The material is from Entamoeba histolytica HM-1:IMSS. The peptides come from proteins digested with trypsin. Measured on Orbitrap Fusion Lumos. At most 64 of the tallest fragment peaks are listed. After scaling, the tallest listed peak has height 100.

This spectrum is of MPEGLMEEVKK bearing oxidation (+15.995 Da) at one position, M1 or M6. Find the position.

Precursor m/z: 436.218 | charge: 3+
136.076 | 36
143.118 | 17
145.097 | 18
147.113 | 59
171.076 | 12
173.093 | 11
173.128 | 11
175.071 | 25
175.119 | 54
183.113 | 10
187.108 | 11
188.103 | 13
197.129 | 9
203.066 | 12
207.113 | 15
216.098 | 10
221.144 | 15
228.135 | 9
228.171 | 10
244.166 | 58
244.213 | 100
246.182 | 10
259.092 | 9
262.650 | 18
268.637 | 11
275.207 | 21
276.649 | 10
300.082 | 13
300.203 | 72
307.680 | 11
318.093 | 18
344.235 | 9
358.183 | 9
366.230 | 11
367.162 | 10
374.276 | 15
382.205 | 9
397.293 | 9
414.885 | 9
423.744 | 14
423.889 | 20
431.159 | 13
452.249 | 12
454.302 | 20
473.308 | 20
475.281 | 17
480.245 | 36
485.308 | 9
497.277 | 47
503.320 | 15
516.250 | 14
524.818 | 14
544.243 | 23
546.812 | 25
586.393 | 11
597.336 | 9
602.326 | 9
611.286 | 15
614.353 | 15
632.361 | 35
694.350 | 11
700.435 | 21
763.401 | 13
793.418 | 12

M1, not M6, is consistent with b4 at 431.159, b5 at 544.243 and y6 at 763.401. The modification is located at M1, i.e. M[Oxidation]PEGLMEEVKK.

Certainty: 99%
Fragment annotation: 147.113 y1, 275.207 y2, 307.680 y5-H2O^2, 367.162 b4-CH4SO, 374.276 y3, 382.205 y6^2, 414.885 precursor-CH4SO^3, 431.159 b4, 480.245 b5-CH4SO, 485.308 y4-H2O, 503.320 y4, 516.250 a5, 544.243 b5, 611.286 b6-CH4SO, 614.353 y5-H2O, 632.361 y5, 763.401 y6